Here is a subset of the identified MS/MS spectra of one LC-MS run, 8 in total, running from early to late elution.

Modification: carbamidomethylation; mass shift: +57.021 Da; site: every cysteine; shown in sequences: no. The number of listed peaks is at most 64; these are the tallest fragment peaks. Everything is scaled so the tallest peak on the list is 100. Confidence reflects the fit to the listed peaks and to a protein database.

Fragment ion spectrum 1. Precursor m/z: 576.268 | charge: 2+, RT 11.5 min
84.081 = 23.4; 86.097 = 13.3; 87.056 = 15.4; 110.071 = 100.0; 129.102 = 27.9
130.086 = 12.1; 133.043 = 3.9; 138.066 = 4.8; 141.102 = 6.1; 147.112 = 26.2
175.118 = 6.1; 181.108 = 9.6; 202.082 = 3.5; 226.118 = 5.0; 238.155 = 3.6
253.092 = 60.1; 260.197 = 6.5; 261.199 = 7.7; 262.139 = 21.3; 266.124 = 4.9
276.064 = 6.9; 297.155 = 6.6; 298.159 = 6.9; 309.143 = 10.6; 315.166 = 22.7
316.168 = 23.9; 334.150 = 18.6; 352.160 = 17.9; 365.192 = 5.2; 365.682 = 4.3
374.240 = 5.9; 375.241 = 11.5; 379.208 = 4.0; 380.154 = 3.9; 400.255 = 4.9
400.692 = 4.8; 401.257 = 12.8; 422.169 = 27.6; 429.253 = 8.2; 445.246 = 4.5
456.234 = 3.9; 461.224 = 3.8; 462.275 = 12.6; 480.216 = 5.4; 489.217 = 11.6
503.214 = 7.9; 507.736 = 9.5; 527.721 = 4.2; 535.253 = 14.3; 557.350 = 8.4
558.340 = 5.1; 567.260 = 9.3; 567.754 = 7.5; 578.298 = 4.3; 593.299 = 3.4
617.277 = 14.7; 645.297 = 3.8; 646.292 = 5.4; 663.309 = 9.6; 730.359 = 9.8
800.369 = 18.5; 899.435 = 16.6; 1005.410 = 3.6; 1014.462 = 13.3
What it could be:
1. HDVHQICDK (prob. 99%)
Molecular formula: C47H74N16O16S | Bonds covered: 8 of 8 | Protein match: Centromere protein F (CENPF, P49454) | Precursor neutral mass: 1150.521 Da | Residues the ladder does not order: none
Ion assignments:
y1 147.112
y2 262.139
y3 422.169
y4 535.253
y5 663.309
y6 800.369
y6^2 400.692
y7 899.435
y8 1014.462
y8^2 507.736
b2 253.092
b3 352.160
b4 489.217
b5 617.277
b5^2 309.143
b6 730.359
b6^2 365.682
b8 1005.410
b8^2 503.214
y1-H2O 129.102
y1-NH3 130.086
y5-H2O 645.297
b3-H2O 334.150
a4 461.224
parent-H2O^2 567.260
parent-NH3^2 567.754
internal HQ 266.124
internal CD 276.064
internal VHQ 365.192
internal HQI 379.208
internal DVHQ 480.216
imm K-NH3 84.081
imm L/I 86.097
imm H 110.071
imm C(cam) 133.043

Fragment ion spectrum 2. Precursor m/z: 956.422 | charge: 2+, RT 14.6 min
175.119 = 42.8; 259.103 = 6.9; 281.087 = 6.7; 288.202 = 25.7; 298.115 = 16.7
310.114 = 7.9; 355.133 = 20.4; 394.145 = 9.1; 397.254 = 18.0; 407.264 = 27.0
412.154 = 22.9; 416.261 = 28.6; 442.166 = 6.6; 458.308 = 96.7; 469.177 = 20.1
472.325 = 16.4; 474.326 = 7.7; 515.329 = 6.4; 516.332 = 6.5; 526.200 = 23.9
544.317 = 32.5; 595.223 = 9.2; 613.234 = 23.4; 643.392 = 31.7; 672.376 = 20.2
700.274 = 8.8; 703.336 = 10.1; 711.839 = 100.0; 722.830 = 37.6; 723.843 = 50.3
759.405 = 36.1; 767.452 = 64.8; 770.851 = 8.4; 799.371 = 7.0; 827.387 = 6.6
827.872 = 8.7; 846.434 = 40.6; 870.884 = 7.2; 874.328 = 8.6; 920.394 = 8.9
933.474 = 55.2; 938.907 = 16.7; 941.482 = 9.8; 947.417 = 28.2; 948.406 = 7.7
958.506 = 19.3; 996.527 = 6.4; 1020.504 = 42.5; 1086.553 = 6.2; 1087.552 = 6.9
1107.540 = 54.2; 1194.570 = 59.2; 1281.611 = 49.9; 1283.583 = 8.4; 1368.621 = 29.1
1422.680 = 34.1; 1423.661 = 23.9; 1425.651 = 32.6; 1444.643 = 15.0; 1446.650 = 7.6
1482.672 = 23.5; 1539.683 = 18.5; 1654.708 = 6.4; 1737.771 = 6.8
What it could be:
1. GGGSGGGGGSSSSSSSSQQQLR (prob. 99%)
Molecular formula: C70H118N28O35 | Bonds covered: 18 of 21 | Protein match: Zinc finger C3H1 domain-containing protein (ZFC3H1, O60293) | Precursor neutral mass: 1910.829 Da | Residues the ladder does not order: none
Ion assignments:
y1 175.119
y2 288.202
y3 416.261
y4 544.317
y5 672.376
y6 759.405
y7 846.434
y8 933.474
y9 1020.504
y10 1107.540
y11 1194.570
y12 1281.611
y13 1368.621
y14 1425.651
y15 1482.672
y16 1539.683
y19^2 870.884
b4 259.103
b5-H2O 298.115
b6-H2O 355.133
b7-H2O 412.154
b8-H2O 469.177
b9-H2O 526.200
b10-H2O 613.234
b11-H2O 700.274
b13-H2O 874.328
parent-H2O^2 947.417

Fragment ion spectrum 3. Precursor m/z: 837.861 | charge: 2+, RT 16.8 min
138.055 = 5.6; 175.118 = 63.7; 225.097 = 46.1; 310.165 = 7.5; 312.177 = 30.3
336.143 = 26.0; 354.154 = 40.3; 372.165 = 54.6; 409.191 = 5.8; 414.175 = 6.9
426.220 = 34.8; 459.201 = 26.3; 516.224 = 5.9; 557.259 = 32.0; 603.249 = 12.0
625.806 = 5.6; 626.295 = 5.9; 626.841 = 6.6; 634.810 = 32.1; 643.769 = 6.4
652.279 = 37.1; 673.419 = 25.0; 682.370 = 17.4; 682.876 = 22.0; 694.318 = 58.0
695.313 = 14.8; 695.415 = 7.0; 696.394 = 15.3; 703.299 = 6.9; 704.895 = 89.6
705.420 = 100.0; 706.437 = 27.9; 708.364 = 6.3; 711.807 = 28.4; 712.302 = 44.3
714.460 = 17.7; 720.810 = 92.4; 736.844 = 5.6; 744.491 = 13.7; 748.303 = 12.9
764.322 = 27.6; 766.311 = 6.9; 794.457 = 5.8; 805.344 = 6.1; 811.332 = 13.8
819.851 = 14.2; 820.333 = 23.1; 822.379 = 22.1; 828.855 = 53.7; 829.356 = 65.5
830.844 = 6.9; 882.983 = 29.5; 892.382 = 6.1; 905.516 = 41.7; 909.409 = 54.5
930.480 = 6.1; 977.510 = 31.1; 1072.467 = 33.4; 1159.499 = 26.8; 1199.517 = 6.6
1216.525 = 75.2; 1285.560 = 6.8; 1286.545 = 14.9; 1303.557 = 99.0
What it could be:
1. FSHSGSYSQHMNHR (prob. 99%)
Molecular formula: C70H99N25O22S | Bonds covered: 13 of 13 | Precursor neutral mass: 1673.707 Da | Residues the ladder does not order: none
Ion assignments:
y1 175.118
y2 312.177
y3 426.220
y4 557.259
y5 694.318
y6 822.379
y7 909.409
y8 1072.467
y9 1159.499
y10 1216.525
y11 1303.557
y11^2 652.279
y12^2 720.810
y13^2 764.322
b3 372.165
b4 459.201
b5 516.224
b6 603.249
b7 766.311
y3-NH3 409.191
y6-NH3 805.344
y7-NH3 892.382
y11-NH3^2 643.769
y12-H2O^2 711.807
y12-NH3^2 712.302
b3-H2O 354.154
b7-H2O 748.303
parent-H2O^2 828.855
parent-NH3^2 829.356
internal SH 225.097

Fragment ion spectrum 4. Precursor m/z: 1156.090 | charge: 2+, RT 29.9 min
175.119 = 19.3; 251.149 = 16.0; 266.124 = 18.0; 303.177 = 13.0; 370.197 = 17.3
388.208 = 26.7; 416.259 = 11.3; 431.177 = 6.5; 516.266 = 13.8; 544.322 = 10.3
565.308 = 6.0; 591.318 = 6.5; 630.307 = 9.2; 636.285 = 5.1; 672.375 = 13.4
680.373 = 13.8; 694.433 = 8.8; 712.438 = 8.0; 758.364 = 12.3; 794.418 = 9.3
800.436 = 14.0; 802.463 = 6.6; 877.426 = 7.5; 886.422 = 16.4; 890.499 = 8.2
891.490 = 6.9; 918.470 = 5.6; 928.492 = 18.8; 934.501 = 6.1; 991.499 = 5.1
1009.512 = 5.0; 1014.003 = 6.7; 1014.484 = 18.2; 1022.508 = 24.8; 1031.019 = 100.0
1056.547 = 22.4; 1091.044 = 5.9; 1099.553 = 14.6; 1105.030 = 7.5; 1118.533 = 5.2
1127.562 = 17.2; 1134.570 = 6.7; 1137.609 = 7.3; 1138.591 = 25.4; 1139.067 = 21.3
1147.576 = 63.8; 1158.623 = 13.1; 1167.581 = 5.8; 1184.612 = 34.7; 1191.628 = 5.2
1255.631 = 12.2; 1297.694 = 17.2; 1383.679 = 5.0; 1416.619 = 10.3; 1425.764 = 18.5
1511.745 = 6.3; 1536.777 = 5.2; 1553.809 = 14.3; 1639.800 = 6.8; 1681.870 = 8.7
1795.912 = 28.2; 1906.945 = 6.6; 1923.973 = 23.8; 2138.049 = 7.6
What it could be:
1. LHHQNQQQIQQQQQQLQR (prob. 99%)
Molecular formula: C95H155N37O31 | Bonds covered: 17 of 17 | Protein match: Mediator of RNA polymerase II transcription subunit 15 (MED15, Q96RN5) | Precursor neutral mass: 2310.165 Da | Residues the ladder does not order: none
Ion assignments:
y1 175.119
y2 303.177
y3 416.259
y4 544.322
y5 672.375
y6 800.436
y7 928.492
y8 1056.547
y9 1184.612
y10 1297.694
y11 1425.764
y12 1553.809
y13 1681.870
y14 1795.912
y15 1923.973
y16^2 1031.019
y17^2 1099.553
b2 251.149
b3 388.208
b4 516.266
b5 630.307
b6 758.364
b7 886.422
b8 1014.484
b9 1127.562
b10 1255.631
b11 1383.679
b12 1511.745
b13 1639.800
y9-NH3 1167.581
y12-NH3 1536.777
y15-NH3 1906.945
y16-NH3^2 1022.508
y17-NH3^2 1091.044
b3-H2O 370.197
parent-NH3^2 1147.576
internal HQ 266.124

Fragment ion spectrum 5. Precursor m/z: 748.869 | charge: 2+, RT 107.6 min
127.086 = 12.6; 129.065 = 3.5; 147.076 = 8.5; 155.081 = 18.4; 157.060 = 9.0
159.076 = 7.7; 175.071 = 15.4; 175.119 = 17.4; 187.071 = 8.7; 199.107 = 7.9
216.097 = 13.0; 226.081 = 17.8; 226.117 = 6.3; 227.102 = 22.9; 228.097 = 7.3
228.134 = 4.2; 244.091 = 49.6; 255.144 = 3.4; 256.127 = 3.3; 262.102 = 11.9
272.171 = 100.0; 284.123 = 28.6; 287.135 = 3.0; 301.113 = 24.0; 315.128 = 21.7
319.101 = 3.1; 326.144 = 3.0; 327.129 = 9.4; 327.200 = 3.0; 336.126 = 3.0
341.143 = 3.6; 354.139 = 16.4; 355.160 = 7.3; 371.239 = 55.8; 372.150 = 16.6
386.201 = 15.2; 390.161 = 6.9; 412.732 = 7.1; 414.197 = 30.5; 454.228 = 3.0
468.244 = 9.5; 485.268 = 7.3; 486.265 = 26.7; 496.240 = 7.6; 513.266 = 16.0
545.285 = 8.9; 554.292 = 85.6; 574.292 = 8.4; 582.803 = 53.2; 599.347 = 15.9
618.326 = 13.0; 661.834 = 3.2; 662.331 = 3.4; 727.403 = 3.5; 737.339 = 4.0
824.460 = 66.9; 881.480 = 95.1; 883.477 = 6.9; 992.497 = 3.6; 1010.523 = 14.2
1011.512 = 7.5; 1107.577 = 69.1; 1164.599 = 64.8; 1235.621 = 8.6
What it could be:
1. SSSAGPEGPQLDVPR (prob. 99%)
Molecular formula: C62H101N19O24 | Bonds covered: 13 of 14 | Protein match: Protein CBFA2T3 (CBFA2T3, O75081) | Precursor neutral mass: 1495.723 Da | Residues the ladder does not order: none
Ion assignments:
y1 175.119
y2 272.171
y3 371.239
y4 486.265
y5 599.347
y6 727.403
y7 824.460
y7^2 412.732
y8 881.480
y9 1010.523
y10 1107.577
y10^2 554.292
y11 1164.599
y11^2 582.803
y12^2 618.326
y13^2 661.834
b2 175.071
b3 262.102
b5 390.161
y2-NH3 255.144
y10-H2O^2 545.285
y11-NH3^2 574.292
b2-H2O 157.060
b3-H2O 244.091
b4-H2O 315.128
b5-H2O 372.150
a2 147.076
internal GP-CO 127.086
internal AG 129.065
internal GP 155.081
internal SA 159.076
internal EG 187.071
internal PE-CO 199.107
internal SAG 216.097
internal PQ 226.117
internal PE 227.102
internal GPE 284.123
internal GPEG 341.143
internal AGPE 355.160
internal PQLD 454.228
y13^2 13C 662.331

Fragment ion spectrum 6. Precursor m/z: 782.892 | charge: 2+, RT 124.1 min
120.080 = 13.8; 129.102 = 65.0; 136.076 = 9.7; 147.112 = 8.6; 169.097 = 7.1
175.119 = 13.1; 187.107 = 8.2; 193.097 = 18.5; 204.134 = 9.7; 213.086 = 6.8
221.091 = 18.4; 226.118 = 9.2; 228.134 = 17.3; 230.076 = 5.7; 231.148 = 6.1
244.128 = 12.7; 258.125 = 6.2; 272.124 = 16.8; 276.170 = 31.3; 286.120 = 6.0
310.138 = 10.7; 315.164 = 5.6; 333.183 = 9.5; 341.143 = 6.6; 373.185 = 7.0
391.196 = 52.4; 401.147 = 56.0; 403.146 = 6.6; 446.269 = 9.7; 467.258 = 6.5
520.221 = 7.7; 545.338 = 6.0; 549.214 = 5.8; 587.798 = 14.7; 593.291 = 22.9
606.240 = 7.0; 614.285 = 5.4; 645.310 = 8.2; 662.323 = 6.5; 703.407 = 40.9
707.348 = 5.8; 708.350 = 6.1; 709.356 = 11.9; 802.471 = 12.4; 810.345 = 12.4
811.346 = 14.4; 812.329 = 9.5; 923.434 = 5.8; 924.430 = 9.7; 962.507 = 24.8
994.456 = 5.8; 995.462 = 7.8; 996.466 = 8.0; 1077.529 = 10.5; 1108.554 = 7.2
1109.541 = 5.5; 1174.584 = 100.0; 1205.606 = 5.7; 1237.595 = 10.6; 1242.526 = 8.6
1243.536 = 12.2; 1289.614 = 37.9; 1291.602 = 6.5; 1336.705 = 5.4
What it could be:
1. FKDPN(+0.98)CVGTVLASR (prob. 99%)
Molecular formula: C67H109N19O22S | Bonds covered: 11 of 13 | Protein match: DAZ-associated protein 1 (DAZAP1, Q96EP5) | Precursor neutral mass: 1563.769 Da | Residues the ladder does not order: G8-T9, A12-S13
Ion assignments:
y1 175.119
y3 333.183
y4 446.269
y5 545.338
y7 703.407
y8 802.471
y9 962.507
y10 1077.529
y11 1174.584
y11^2 587.798
y12 1289.614
y12^2 645.310
y13^2 709.356
b2 276.170
b3 391.196
b3-H2O 373.185
internal DP 213.086
internal KD 244.128
imm F 120.080

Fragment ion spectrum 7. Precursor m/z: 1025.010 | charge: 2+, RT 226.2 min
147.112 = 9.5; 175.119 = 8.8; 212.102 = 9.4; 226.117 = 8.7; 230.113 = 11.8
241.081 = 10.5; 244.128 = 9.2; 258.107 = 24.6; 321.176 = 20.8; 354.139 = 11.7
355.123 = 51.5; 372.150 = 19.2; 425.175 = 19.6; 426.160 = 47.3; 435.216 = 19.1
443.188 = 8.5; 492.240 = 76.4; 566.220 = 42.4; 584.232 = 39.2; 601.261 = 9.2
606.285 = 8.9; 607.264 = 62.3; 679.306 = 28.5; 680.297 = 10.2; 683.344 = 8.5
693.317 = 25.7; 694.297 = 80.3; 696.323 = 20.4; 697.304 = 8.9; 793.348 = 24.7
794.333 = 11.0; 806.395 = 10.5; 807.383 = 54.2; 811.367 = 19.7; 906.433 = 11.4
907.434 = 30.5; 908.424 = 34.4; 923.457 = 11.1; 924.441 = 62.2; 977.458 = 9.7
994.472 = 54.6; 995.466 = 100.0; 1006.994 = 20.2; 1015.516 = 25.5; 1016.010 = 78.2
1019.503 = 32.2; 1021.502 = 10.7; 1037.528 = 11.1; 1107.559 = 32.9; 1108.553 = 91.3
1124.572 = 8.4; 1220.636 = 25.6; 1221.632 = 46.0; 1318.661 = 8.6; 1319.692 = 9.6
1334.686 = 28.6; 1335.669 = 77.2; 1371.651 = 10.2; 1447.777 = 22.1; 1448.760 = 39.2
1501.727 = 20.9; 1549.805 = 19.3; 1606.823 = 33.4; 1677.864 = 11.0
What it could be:
1. QENAGTLNILSTLSN(+0.98)GNSSK (prob. 99%)
Molecular formula: C83H141N25O35 | Bonds covered: 17 of 19 | Protein match: Histone-lysine N-methyltransferase 2A (KMT2A, Q03164) | Precursor neutral mass: 2048.005 Da | Residues the ladder does not order: Q1-E2
Ion assignments:
y1 147.112
y3 321.176
y4 435.216
y5 492.240
y6 607.264
y7 694.297
y8 807.383
y9 908.424
y10 995.466
y11 1108.553
y12 1221.632
y13 1335.669
y14 1448.760
y15 1549.805
y16 1606.823
y17 1677.864
b2 258.107
b3 372.150
b4 443.188
b6 601.261
y10-H2O 977.458
y13-NH3 1318.661
b2-NH3 241.081
b3-H2O 354.139
b3-NH3 355.123
b4-H2O 425.175
b4-NH3 426.160
b6-NH3 584.232
b7-H2O 696.323
b7-NH3 697.304
b8-NH3 811.367
b9-H2O 923.457
b9-NH3 924.441
b10-NH3 1037.528
a2 230.113
parent-H2O^2 1016.010

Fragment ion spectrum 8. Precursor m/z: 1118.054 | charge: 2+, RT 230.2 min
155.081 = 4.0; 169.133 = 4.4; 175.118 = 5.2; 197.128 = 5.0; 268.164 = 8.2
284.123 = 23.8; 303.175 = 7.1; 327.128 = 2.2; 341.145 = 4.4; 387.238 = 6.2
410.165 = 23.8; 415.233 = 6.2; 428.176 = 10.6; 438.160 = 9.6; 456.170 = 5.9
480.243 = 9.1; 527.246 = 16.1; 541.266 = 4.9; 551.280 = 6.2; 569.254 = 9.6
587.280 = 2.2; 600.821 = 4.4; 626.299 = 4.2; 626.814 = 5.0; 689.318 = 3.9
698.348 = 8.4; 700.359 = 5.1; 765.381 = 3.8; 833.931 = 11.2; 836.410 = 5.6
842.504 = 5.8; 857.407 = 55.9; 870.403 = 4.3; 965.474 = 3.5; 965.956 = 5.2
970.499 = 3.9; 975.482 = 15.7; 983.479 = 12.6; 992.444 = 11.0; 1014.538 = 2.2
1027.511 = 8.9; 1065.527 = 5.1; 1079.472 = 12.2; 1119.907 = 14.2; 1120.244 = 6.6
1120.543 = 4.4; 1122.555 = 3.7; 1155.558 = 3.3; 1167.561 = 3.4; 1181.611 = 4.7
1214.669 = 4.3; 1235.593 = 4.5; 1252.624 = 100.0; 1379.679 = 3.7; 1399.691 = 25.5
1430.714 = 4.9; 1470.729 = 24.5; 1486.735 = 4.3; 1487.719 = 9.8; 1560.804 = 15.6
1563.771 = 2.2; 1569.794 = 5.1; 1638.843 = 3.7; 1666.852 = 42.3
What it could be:
1. GDLPGEPVAFPQGLPAGAEEQR (prob. 99%)
Molecular formula: C98H151N27O33 | Bonds covered: 12 of 21 | Protein match: Calcineurin-binding protein cabin-1 (CABIN1, Q9Y6J0) | Precursor neutral mass: 2234.093 Da | Residues the ladder does not order: G1-L3, P4-E6, P11-Q12, P15-A16, G17-E20
Ion assignments:
y1 175.118
y2 303.175
y6 689.318
y8 857.407
y9 970.499
y10 1027.511
y12 1252.624
y12^2 626.814
y13 1399.691
y14 1470.729
y15 1569.794
y16 1666.852
y16^2 833.931
y19^2 975.482
b6 569.254
b8 765.381
b9 836.410
b10 983.479
y12-NH3 1235.593
b10-H2O 965.474
internal PG 155.081
internal PV-CO 169.133
internal PV 197.128
internal LPG 268.164
internal PGE 284.123
internal PVAF 415.233
internal PGEPV 480.243
internal PGEPVA 551.280

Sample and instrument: The material is from Homo sapiens. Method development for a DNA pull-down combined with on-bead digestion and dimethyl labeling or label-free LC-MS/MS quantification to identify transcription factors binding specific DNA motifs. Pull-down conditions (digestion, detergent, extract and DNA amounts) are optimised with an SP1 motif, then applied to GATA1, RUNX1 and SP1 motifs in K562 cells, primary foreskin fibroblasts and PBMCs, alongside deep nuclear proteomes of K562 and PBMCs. Experimental condition: strain: K562; treatment: none (nuclear proteome); extract: nuclear extract, FASP digest; method: label-free, SAX fractionation; fraction: SAX pH 11. The protein sample was treated with trypsin for digestion. Fragment ions were generated by HCD.